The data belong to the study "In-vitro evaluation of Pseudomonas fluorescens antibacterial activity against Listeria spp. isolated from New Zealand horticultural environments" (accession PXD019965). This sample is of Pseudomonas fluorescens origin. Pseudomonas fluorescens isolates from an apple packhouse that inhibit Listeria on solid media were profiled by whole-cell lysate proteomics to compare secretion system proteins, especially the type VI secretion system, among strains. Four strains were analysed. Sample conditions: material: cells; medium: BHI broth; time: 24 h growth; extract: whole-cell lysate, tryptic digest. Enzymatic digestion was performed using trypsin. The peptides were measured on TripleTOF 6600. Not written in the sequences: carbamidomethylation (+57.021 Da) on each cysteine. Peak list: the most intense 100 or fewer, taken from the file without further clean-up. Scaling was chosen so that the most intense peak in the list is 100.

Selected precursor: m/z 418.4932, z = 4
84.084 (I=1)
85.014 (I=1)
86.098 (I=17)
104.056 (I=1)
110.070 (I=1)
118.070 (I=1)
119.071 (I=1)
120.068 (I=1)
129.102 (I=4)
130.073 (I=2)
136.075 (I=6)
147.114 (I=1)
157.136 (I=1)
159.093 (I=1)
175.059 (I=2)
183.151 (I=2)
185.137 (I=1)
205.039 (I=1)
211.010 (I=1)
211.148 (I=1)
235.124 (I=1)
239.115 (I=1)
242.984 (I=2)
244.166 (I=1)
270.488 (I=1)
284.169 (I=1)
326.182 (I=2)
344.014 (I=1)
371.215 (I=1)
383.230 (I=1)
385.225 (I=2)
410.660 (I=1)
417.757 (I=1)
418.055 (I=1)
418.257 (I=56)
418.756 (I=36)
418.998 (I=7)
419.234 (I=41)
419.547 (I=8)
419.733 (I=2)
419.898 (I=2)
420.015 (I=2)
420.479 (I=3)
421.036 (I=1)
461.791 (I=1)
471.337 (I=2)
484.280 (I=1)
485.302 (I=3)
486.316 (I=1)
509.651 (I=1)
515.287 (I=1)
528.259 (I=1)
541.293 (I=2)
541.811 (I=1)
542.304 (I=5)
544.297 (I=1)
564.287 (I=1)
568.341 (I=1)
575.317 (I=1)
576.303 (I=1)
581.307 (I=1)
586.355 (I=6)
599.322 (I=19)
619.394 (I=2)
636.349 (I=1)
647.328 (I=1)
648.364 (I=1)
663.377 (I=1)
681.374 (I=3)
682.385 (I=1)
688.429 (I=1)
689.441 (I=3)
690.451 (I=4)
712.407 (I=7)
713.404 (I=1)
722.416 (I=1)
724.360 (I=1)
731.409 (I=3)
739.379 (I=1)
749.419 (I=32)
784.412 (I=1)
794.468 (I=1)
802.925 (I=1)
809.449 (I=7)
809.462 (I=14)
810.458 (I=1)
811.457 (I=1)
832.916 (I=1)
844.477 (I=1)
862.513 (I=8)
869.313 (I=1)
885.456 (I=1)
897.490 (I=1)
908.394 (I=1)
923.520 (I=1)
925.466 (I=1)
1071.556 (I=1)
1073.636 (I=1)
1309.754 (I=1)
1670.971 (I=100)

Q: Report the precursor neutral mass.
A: A neutral mass of 1669.944 Da follows from (m/z − 1.00728) × 4.

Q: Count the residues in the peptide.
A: 15 residues in total.

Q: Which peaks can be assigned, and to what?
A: 86.098 is imm L/I | 110.070 is imm H | 129.102 is y1-H2O | 136.075 is imm Y | 147.114 is y1 | 270.488 is y7+++ | 284.169 is y2 | 385.225 is y3 | 484.280 is y4 | 485.302 is b5 | 568.341 is b6-H2O | 581.307 is y5-H2O | 586.355 is b6 | 599.322 is y5 | 712.407 is y6 | 731.409 is b7-H2O | 749.419 is b7 | 809.449 is y7 | 810.458 is y7 isotope | 844.477 is b8-H2O | 862.513 is b8

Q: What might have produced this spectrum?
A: SGVKLTYLPLDVTHK
Confidence: firm

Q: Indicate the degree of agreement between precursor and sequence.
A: m/z (calc) = 418.4924; error = +2.0 ppm.

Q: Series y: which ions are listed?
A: y1, y2, y3, y4, y5, y6 and y7.

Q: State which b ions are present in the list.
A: b5, b6, b7 and b8.

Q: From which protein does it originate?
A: Pyrimidine-specific ribonucleoside hydrolase RihA (rihA, A0A5E6QIY4), residues 212 to 226; it is shared, with other genes numbering 29.